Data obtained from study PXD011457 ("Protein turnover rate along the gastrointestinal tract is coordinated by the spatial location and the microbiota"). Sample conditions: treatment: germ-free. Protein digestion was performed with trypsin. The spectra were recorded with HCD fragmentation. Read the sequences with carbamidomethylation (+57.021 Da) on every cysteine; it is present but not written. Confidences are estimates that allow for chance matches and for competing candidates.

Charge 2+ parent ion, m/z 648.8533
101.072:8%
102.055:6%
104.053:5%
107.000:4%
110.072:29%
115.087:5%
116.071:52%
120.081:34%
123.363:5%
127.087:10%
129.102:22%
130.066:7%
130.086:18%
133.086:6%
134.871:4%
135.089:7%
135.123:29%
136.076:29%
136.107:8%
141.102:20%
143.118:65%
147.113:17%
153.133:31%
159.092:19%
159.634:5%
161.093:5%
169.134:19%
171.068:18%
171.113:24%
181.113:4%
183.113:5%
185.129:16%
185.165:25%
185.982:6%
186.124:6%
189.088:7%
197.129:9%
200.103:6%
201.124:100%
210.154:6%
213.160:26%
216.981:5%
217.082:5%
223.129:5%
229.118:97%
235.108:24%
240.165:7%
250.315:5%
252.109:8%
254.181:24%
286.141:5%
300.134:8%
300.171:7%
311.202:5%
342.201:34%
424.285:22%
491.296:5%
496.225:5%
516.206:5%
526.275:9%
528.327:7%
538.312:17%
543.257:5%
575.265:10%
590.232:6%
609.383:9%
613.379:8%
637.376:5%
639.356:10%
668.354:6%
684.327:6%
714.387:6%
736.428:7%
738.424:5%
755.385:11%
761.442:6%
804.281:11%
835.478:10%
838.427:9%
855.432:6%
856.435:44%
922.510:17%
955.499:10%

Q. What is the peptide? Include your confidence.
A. DILVTSEDGITK[Label:13C(6)] 99%

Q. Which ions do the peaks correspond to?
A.
| m/z | ion |
|---|---|
| 102.055 | imm(E) |
| 135.123 | y1-H2O |
| 136.107 | y1-NH3 |
| 153.133 | y1 |
| 201.124 | a2 |
| 229.118 | b2 |
| 254.181 | y2 |
| 286.141 | int(DGI) |
| 342.201 | b3 |
| 424.285 | y4 |
| 668.354 | y6 |
| 755.385 | y7 |
| 838.427 | y8-H2O |
| 856.435 | y8 |
| 955.499 | y9 |